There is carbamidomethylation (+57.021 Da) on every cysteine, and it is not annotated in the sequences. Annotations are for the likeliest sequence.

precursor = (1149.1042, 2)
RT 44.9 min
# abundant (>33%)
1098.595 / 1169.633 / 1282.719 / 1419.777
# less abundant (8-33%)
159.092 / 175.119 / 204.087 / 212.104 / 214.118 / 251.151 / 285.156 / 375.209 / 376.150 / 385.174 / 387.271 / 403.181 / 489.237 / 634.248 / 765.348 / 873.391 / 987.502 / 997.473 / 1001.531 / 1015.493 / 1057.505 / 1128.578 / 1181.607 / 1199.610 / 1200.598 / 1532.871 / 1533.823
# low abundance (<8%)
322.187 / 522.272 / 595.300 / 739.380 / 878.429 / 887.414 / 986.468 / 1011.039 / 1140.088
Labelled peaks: y1 +R (175.119) | y3 +VL (387.271) | y9 (1001.531) | y10 +P (1098.595) | y11 +A (1169.633) | y12 +I (1282.719) | y13 +H (1419.777) | y14 +L (1532.871) | y18++ (1011.039) | b6 (765.348) | b7 +L (878.429) | b8 +H (1015.493) | b9 +I (1128.578) | b10 +A (1199.610) | b5-H2O (634.248) | b8-H2O (997.473) | b10-H2O (1181.607) | parent-H2O++ (1140.088) | int(LH) (251.151) | int(HIA) (322.187) | int(PYD) (376.150) | int(PYDI) (489.237) | int(PYDILH) (739.380)
Rank 1: EFPYDILHIAPPFSAPDVLR (0.90)
Monoisotopic mass: 2296.1892 Da
Error: +2.0 ppm
Measured neutral mass: 2296.194 Da

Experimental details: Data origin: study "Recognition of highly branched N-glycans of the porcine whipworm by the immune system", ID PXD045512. The biological source of the sample is Trichuris suis. Protein cleavage by trypsin. The instrument used was Q Exactive.